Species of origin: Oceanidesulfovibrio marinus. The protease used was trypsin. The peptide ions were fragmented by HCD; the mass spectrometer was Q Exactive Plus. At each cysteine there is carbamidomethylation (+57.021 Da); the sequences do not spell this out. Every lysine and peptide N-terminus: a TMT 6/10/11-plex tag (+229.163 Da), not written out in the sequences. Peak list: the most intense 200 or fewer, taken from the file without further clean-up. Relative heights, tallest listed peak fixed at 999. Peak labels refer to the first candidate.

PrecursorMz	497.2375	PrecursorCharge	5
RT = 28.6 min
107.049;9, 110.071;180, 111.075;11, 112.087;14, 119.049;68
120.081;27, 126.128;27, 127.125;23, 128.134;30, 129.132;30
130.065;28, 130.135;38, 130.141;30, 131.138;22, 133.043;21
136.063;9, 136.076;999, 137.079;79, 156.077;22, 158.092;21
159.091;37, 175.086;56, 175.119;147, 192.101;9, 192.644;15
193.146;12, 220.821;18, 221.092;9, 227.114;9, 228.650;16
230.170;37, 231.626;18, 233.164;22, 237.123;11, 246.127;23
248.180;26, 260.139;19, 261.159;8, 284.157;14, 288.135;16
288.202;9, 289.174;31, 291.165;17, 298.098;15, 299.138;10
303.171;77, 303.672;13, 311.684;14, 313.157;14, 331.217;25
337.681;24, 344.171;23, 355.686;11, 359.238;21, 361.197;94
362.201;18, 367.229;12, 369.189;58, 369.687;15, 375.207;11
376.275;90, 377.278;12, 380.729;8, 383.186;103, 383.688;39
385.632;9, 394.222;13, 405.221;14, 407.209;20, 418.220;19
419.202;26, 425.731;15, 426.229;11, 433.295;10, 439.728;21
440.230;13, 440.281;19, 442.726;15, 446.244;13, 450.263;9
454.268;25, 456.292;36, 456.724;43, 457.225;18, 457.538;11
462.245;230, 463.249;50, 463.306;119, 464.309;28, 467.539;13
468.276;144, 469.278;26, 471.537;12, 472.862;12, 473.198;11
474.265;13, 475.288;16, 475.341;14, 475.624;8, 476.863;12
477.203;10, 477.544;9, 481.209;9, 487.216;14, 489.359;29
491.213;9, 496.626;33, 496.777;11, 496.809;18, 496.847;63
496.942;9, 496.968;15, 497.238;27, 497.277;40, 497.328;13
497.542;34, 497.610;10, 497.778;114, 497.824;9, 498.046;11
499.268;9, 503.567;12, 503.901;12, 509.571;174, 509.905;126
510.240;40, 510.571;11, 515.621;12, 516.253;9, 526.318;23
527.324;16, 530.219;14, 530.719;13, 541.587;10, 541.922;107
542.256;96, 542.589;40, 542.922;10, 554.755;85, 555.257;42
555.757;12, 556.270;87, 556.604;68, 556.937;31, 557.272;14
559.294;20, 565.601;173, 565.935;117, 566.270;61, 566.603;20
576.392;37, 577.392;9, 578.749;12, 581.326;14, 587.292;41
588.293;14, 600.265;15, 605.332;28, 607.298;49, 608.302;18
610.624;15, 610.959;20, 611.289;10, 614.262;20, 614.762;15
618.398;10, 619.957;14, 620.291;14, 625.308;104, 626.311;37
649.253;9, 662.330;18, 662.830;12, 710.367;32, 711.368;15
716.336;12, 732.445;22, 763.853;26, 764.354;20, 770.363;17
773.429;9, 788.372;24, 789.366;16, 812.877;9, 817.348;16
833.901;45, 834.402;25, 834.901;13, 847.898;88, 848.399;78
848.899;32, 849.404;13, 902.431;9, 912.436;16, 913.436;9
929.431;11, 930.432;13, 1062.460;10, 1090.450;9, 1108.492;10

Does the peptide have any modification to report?
No, none to report.

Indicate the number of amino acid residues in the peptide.
17 residues long.

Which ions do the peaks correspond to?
[(175.119, "y1"), (361.197, "y2"), (462.245, "y3"), (231.626, "y3^2"), (625.308, "y4"), (313.157, "y4^2"), (788.372, "y5"), (331.217, "b1"), (468.276, "b2"), (605.332, "b3"), (303.171, "b3^2"), (383.186, "b4^2"), (439.728, "b5^2"), (554.755, "b7^2"), (763.853, "b10^2"), (509.571, "b10^3"), (541.922, "b11^3"), (847.898, "b12^2"), (565.601, "b12^3"), (929.431, "b13^2"), (619.957, "b13^3"), (158.092, "y1-17"), (344.171, "y2-17"), (607.298, "y4-18"), (770.363, "y5-18"), (450.263, "b2-18"), (440.281, "a2"), (497.238, "p^5"), (260.139, "int TW-28"), (288.135, "int TW"), (298.098, "int HC"), (369.189, "int RDP"), (419.202, "int DFR"), (491.213, "int IDDF"), (516.253, "int FRDP"), (614.262, "int YYTW"), (110.071, "immonium H"), (112.087, "immonium R-17"), (120.081, "immonium F"), (133.043, "immonium C(cam)"), (136.076, "immonium Y"), (159.091, "immonium W"), (230.170, "cleaved tag"), (126.128, "tag reporter"), (127.125, "tag reporter"), (128.134, "tag reporter"), (129.132, "tag reporter"), (130.135, "tag reporter"), (130.141, "tag reporter"), (131.138, "tag reporter"), (111.075, "immonium H+i"), (137.079, "immonium Y+i"), (303.672, "b3^2+i"), (362.201, "y2+i"), (383.688, "b4^2+i"), (440.230, "b5^2+i"), (463.249, "y3+i"), (469.278, "b2+i"), (509.905, "b10^3+i"), (510.240, "b10^3+2i"), (510.571, "b10^3+3i"), (542.256, "b11^3+i"), (542.589, "b11^3+2i"), (542.922, "b11^3+3i"), (555.257, "b7^2+i"), (555.757, "b7^2+2i"), (565.935, "b12^3+i"), (566.270, "b12^3+2i"), (566.603, "b12^3+3i"), (608.302, "y4-18+i"), (620.291, "b13^3+i"), (626.311, "y4+i"), (764.354, "b10^2+i"), (848.399, "b12^2+i"), (848.899, "b12^2+2i"), (849.404, "b12^2+3i")]

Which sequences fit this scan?
1. THHCIDDFRDPAYYTWR - near certain

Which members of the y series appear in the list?
y1, y2, y3, y4 and y5.

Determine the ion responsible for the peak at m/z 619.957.
The peak at m/z 619.957 is assigned to b13^3, which represents the first 13 residues (THHCIDDFRDPAY), charge 3+.

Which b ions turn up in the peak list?
b1, b2, b3, b4, b5, b7, b10, b11, b12 and b13.